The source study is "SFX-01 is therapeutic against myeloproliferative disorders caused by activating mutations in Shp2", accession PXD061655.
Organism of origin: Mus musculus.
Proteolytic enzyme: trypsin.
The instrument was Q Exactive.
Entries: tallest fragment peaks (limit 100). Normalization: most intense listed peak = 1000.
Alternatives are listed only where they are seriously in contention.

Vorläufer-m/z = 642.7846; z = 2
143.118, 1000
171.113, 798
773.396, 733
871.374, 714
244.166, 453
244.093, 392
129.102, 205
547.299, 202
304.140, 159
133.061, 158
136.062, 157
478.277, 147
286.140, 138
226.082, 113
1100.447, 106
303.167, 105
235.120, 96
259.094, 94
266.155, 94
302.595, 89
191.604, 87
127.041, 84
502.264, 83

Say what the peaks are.
ion	m/z
a2+	143.118
b2+	171.113
y7-H3PO4+	773.396
y7+	871.374
y2+	244.166
internal DQ	244.093
y1-H2O+	129.102
y5-H3PO4+	547.299
y4+	478.277
b3+	286.140
internal PH	235.120

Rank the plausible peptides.
GLDQPES[Phospho]PHPK
Match confidence: 0.99
Also possible: none found

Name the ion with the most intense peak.
m/z 143.118 is due to a2+, that is, the first 2 residues (GL), charge 1+, minus CO.

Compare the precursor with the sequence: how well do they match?
Theory gives m/z 642.7846; the error is then -0.1 ppm.

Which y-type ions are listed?
y2, y4 and y7.